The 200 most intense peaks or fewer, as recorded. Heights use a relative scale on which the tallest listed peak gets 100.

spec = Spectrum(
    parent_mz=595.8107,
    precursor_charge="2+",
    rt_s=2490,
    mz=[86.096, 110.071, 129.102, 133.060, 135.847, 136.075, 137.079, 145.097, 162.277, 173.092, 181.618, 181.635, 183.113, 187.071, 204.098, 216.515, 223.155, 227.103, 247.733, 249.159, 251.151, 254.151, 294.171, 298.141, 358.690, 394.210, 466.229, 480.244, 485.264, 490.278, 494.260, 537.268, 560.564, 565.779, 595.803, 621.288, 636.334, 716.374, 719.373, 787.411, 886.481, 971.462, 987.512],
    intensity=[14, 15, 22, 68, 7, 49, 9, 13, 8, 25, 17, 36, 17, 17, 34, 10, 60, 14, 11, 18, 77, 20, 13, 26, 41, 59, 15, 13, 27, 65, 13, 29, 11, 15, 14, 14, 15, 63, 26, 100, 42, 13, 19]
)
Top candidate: HIPAAPEAVTAN, 99%
Modifications: none; Formula: C52H83N15O17; Mass error: -1.9 ppm; Bond coverage: 8 of 11; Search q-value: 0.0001; Observed mass: 1189.607 Da; Cleavage: one end was not made by the enzyme; Stretches of unproven order: H1-I2, P3-A5
Assigned peaks: y1 +N (133.06), y2 +A (204.10), b2 +HI (251.15), b5 +PAA (490.28), b6++ +P (294.17), b7 +E (716.37), b7++ (358.69), b8 +A (787.41), b8++ (394.21), b9 +V (886.48), y2-NH3 (187.07), b10-H2O++ (485.26), a2 (223.16), TA-CO internal (145.10), TA internal (173.09), PE internal (227.10), APE internal (298.14), PAAPE internal (466.23), PAAPEA internal (537.27), Imm-L/I (86.10), Imm-H (110.07)

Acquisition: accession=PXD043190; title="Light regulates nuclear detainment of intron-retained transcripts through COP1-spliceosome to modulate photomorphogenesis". Biological source: Arabidopsis thaliana. Experimental condition: genotype: DCS3 overexpression (HA tag); treatment: immunoprecipitation bait DCS3 (HA tag). Enzyme: trypsin. Spectra were acquired by HCD fragmentation; the instrument was Orbitrap Fusion.